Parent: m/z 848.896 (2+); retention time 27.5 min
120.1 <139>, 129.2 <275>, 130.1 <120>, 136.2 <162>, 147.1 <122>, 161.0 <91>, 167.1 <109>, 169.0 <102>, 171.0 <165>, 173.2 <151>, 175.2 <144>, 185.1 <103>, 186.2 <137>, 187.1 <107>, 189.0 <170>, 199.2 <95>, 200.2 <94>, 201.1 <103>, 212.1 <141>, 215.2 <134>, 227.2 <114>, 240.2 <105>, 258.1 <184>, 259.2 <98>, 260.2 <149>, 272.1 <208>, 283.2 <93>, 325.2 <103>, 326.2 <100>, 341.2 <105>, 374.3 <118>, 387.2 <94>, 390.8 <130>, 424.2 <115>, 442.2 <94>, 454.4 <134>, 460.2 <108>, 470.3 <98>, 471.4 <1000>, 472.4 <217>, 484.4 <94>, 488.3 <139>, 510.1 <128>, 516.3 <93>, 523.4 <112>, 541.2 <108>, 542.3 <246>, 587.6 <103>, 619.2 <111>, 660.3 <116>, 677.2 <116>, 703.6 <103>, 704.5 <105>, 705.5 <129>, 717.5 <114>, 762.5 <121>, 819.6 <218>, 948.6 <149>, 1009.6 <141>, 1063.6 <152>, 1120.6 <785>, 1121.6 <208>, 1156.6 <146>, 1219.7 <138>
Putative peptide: GMSTTVGDEGGYAPNLK
Certainty: 99%
Mods: none | Molecular formula: C71H113N19O27S | Theoretical neutral mass: 1695.7774 Da | Matched intensity: 51% | Backbone bonds with an ion: 13 of 16 | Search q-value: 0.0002 | Neutral mass: 1695.777 Da
What each peak is: 129.2 (y(1)-18); 136.2 (Y immonium); 147.1 (y(1)); 161.0 (a(2)); 171.0 (b(2)-18); 189.0 (b(2)); 258.1 (b(3)-18); 260.2 (y(2)); 374.3 (y(3)); 454.4 (y(4)-17); 460.2 (b(5)-18); 471.4 (y(4)); 472.4 (y(4) 13C); 542.3 (y(5)); 705.5 (y(6)); 762.5 (y(7)); 819.6 (y(8)); 948.6 (y(9)); 1063.6 (y(10)); 1120.6 (y(11)); 1121.6 (y(11) 13C); 1219.7 (y(12))

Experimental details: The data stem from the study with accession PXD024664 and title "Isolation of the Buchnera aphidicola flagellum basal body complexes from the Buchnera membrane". Sampled organism(s): Buchnera aphidicola str. APS (Acyrthosiphon pisum). The sample: strain: APS (symbiont of Acyrthosiphon pisum); material: Buchnera cells isolated from pea aphids; host: Acyrthosiphon pisum line LSR1, 4th instar. Protease used: trypsin. Source instrument: Orbitrap Fusion. The fragment scans are low resolution (about ±0.5 m/z).